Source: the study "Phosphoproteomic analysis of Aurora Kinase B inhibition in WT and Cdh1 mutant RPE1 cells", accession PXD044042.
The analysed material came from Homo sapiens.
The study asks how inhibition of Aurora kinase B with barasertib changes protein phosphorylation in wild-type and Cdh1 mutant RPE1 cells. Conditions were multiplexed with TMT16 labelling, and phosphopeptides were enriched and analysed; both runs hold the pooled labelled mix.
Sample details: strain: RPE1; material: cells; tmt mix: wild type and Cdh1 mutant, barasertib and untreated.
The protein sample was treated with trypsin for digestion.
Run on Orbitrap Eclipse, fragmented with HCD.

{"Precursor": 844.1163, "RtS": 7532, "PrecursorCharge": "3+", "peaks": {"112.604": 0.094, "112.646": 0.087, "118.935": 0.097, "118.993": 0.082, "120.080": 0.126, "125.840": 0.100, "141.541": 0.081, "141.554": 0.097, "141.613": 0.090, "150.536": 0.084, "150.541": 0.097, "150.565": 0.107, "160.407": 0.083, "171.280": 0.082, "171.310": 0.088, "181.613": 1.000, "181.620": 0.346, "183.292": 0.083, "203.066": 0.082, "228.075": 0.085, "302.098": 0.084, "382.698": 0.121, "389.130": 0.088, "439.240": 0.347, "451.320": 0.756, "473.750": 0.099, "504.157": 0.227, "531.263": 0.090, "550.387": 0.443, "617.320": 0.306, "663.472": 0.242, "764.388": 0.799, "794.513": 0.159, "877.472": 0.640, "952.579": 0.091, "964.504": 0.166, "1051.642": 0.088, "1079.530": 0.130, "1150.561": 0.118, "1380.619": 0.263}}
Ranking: {"[TMTpro]-DGGT[Dehydrated]FISDADDVVSAMIVK[TMTpro]": "70%", "[TMTpro]-D[Dehydrated]GGTFISDADDVVSAMIVK[TMTpro]": "15%", "another sequence or form": "15%"}
Protein: Protein IWS1 homolog (IWS1, Q96ST2) | Protein positions: 548-566 | Organism: Homo sapiens
Annotation for the first candidate: 120.08 is immonium F, 203.07 is internal-SD, 302.10 is internal-DAD, 389.13 is internal-SDAD, 451.32 is y1, 550.39 is y2, 617.32 is b4, 663.47 is y3, 764.39 is b5, 794.51 is y4, 877.47 is b6, 952.58 is y6, 964.50 is b7, 1051.64 is y7, 1079.53 is b8, 1150.56 is b9, 1380.62 is b11